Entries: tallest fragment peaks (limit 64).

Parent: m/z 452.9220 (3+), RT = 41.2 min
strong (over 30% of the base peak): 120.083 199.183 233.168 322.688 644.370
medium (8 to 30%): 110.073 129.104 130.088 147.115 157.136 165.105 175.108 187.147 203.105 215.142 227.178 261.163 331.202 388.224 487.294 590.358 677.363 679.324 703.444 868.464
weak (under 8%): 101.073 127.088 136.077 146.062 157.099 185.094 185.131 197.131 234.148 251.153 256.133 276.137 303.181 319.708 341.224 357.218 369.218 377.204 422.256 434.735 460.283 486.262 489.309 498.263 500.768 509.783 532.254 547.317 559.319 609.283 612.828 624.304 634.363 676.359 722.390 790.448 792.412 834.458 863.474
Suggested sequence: LELHGTAFVGPSK with an M+1 precursor (confidence 0.90)
Mods: none; Bonds covered: 8 of 12; Neutral mass: 1355.744 Da (M+1 peak)
Peaks accounted for: 110.073 = immonium H, 120.083 = immonium F, 129.104 = y(1)-H2O, 130.088 = y(1)-NH3, 147.115 = y(1), 157.099 = y(3)-H2O²⁺, 215.142 = a(2), 234.148 = y(2), 331.202 = y(3), 388.224 = y(4), 487.294 = y(5), 500.768 = y(10)²⁺, 612.828 = y(12)-H2O²⁺, 634.363 = y(6), 722.390 = b(7), 863.474 = y(9)
Looks chimeric with: TTLTAAISK [z=2] - 203.105 = b(2), 489.309 = y(5), 559.319 = b(6), 590.358 = y(6), 703.444 = y(7)

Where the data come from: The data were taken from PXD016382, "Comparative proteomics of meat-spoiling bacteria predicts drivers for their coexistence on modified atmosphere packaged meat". Sample details: material: bacterial cells; medium: meat simulation medium; time: exponential growth phase. Peptides were generated by digestion with trypsin. Note that the data were acquired on Q Exactive HF-X with HCD fragmentation.